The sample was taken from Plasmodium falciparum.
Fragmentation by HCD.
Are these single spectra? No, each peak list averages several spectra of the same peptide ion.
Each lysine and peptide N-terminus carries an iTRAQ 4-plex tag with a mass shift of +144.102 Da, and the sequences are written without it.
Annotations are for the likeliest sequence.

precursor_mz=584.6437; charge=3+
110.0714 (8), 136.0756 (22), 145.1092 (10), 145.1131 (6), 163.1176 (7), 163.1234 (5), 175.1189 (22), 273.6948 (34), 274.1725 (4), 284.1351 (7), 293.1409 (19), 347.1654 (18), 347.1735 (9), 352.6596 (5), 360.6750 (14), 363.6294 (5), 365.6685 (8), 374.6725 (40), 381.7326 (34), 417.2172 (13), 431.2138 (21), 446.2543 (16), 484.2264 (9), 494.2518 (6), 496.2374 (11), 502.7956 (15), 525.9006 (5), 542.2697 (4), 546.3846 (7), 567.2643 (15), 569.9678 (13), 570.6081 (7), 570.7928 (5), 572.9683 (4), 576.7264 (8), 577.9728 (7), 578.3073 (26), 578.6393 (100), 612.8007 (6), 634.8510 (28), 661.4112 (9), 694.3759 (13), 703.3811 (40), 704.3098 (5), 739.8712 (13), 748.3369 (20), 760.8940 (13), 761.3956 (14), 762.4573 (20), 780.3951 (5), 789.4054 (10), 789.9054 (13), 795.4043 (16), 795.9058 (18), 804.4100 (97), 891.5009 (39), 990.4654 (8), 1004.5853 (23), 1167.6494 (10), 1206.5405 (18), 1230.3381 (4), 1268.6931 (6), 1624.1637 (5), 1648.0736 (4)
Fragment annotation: 175.1189: y1, 546.3846: y3, 273.6948: y3^2, 661.4112: y4, 762.4573: y5, 381.7326: y5^2, 891.5009: y6, 446.2543: y6^2, 1004.5853: y7, 502.7956: y7^2, 1167.6494: y8, 1268.6931: y9, 634.8510: y9^2, 703.3811: y10^2, 760.8940: y11^2, 347.1654: b2, 484.2264: b3, 293.1409: b4^2, 748.3369: b5, 374.6725: b5^2, 431.2138: b6^2, 990.4654: b7, 1206.5405: b9, 739.8712: b10^2, 789.4054: b11^2, 694.3759: y10-H2O^2, 567.2643: b4-H2O, 284.1351: b4-H2O^2, 365.6685: b5-H2O^2, 780.3951: b11-H2O^2, 578.6393: p-H2O^3, 110.0714: Imm-H, 136.0756: Imm-Y, 145.1092: whole tag, 761.3956: y11^2 iso1, 789.9054: b11^2 iso1
ID: SDHTYIETDKVR
Probability: 99%
Other contenders: none
Modifications: only the fixed ones
Elemental formula: C70[13C]6H122N20[15N]2O25
Theoretical neutral mass: 1750.9093 Da
Cleavages seen: 11 of 11